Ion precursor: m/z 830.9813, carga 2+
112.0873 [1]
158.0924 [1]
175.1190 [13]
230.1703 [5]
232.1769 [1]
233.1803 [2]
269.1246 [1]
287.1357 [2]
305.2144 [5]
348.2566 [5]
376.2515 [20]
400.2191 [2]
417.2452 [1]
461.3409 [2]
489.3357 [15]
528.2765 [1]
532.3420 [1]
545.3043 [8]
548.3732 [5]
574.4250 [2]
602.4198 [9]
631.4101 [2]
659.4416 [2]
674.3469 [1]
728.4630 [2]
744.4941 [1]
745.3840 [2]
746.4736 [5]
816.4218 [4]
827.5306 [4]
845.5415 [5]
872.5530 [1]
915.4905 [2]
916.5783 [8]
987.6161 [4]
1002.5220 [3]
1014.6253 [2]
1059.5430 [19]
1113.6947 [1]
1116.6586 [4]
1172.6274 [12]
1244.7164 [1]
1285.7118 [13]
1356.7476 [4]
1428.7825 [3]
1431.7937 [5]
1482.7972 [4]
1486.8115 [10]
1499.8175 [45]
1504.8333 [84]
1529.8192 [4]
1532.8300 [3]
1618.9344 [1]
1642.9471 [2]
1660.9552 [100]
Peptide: [+304.2071]-ALIGSVAAEQLER
ID confidence: high
Modified residues: a TMTpro tag on the N-terminus | Matched intensity: 60% | Bond coverage: 11 of 12 | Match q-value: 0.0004 | From protein: Mannose-6-phosphate isomerase (MPI, A0A9F5MWP2) | Residues: 119-131 | Protein's organism: Python bivittatus | Measured neutral mass: 1659.948 Da | Stretches of unproven order: L11-E12
Peak labels: y(1)+ 175.1190 | y(3)+ 417.2452 | y(4)+ 545.3043 | y(5)+ 674.3469 | y(6)+ 745.3840 | y(7)+ 816.4218 | y(8)+ 915.4905 | y(9)+ 1002.5220 | y(10)+ 1059.5430 | y(11)+ 1172.6274 | y(12)+ 1285.7118 | b(1)+ 376.2515 | b(2)+ 489.3357 | b(3)+ 602.4198 | b(4)+ 659.4416 | b(5)+ 746.4736 | b(6)+ 845.5415 | b(7)+ 916.5783 | b(8)+ 987.6161 | b(9)+ 1116.6586 | b(10)+ 1244.7164 | y(1)-NH3+ 158.0924 | y(2)-NH3+ 287.1357 | y(3)-NH3+ 400.2191 | y(4)-NH3+ 528.2765 | b(5)-H2O+ 728.4630 | b(6)-H2O+ 827.5306 | a(1)+ 348.2566 | a(2)+ 461.3409 | a(3)+ 574.4250 | parent+ 1660.9552 | imm. R-NH3 112.0873 | cleaved tag 305.2144

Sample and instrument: This sample is of Python bivittatus origin. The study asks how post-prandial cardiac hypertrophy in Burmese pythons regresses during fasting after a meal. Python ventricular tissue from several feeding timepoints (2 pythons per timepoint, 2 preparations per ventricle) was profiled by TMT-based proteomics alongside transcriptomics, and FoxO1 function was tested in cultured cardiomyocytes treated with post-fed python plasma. The protease used was trypsin. The peptides were measured on Q Exactive HF-X. The software merged each recognised isotope cluster into one peak at charge 1.